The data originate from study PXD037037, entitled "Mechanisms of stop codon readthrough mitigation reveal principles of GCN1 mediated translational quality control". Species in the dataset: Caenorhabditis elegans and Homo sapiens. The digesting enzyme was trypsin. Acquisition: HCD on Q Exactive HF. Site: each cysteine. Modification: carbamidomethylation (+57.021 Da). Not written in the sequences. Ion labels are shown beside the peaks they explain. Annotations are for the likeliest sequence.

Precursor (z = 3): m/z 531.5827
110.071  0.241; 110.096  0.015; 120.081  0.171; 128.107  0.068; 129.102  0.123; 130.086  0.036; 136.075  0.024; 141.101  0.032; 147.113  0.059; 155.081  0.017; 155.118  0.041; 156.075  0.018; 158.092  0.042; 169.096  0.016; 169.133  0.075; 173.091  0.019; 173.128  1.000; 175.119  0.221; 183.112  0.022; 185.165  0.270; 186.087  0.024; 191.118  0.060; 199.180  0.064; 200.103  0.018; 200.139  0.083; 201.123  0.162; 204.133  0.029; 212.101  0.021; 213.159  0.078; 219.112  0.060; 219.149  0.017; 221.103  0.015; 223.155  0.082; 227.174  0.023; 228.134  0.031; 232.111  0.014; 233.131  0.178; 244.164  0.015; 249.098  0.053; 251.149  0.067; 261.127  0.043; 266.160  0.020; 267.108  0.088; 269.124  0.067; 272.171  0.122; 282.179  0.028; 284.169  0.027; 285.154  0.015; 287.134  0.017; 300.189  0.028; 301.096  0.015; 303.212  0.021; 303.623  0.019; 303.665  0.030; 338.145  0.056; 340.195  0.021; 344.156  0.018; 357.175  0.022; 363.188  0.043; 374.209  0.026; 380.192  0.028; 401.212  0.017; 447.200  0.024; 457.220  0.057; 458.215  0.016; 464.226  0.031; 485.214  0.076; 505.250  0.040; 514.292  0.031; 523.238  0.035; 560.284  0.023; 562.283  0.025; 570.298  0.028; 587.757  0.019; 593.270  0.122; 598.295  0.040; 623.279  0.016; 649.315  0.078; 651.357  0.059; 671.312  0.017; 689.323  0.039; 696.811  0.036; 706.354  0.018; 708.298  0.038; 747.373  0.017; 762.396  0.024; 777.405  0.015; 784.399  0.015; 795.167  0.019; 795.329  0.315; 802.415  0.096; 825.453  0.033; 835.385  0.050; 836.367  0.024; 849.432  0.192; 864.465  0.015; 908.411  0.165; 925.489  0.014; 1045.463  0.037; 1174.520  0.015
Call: unknown
Precursor neutral mass: 1591.726 Da